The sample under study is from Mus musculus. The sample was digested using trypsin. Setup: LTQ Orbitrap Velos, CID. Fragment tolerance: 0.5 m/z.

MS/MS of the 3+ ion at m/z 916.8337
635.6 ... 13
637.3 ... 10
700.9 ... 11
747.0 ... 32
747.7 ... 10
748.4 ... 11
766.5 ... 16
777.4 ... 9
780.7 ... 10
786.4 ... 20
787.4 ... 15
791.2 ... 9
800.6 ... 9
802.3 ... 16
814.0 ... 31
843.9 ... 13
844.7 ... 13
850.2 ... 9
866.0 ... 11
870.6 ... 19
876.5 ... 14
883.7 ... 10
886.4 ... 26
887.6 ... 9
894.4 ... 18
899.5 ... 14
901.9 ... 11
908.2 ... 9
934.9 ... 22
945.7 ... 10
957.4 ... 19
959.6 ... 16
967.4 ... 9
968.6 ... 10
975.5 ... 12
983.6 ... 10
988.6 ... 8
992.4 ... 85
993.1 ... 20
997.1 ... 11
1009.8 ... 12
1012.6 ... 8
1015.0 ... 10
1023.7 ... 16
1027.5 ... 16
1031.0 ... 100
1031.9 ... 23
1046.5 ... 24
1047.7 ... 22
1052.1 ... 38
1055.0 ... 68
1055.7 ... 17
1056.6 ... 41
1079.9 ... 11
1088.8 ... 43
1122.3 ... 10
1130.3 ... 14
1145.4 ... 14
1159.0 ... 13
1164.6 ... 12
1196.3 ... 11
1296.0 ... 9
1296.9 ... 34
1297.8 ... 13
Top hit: (tmt)-ETIPK(tmt)LEEC(nem)IQDEFGGK(tmt)
Match probability: 0.99
Next best: none close
Calculated mass: 2747.4660 Da; Bonds covered: 9 of 16; Protein match: Regulator of microtubule dynamics protein 2 (Rmdn2, Q8BSE0); Position in protein: 98-114; Taxon: Mus musculus; Order taken from the database: E1-T2, P4-E7, E8-C9, G15-K17
Peak assignments: b12^2+ at 992.4, y14^2+ at 1088.8, b13^2+ at 1056.6, b9^2+ at 814.0, b11^2+ at 934.9, b10^2+ at 870.6, y5 at 766.5, y15^2+ at 1145.4, b14^2+ at 1130.3, b7^2+ at 635.6, y4 at 637.3